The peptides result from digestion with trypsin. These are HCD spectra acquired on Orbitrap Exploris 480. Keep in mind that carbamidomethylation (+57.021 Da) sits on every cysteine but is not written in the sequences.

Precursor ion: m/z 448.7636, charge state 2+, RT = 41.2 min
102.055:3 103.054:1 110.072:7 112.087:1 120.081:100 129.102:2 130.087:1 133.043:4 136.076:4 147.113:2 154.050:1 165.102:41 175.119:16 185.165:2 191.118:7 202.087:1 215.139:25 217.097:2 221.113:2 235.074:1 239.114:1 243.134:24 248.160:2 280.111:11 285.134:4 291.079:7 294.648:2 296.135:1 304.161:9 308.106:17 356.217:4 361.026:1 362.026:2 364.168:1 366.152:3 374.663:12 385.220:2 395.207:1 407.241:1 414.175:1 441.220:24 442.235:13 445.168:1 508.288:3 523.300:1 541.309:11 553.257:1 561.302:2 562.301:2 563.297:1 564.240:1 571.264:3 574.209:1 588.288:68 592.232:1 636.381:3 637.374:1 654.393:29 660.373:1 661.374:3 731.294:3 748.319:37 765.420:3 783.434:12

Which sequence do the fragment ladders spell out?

The precursor ion (m/z 448.7636, charge 2+) has a neutral mass of 895.513 Da.

y ions in order from the C-terminus, measured from water plus a proton (19.018):
y1 147.113: +128.095 = K
y2 248.160: +101.047 = T
y3 385.220: +137.060 = H
y4 442.235: +57.015 = G
y5 541.309: +99.074 = V
y6 654.393: +113.084 = L/I
y7 783.434: +129.041 = E
The whole peptide (MH+) lies 113.09 above the last y ion, matching L/I

b series, reading in from the N-terminus, initial value a proton (1.007):
b2 243.134: +242.127 = tentatively E + L/I, or K + N, order unknown
b3 356.217: +113.083 = L/I

Matched peptide: LELVGHTK. Calculated mass: 895.513 Da. Note that the steps do not separate L from I.

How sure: 0.99
Fragment ions:
102.06 immonium E
110.07 immonium H
129.10 y1-H2O
130.09 y1-NH3
147.11 y1
215.14 a2
243.13 b2
248.16 y2
296.14 int GHT
356.22 b3
385.22 y3
407.24 int LVGH
442.24 y4
523.30 y5-H2O
541.31 y5
636.38 y6-H2O
637.37 y6-NH3
654.39 y6
765.42 y7-H2O
783.43 y7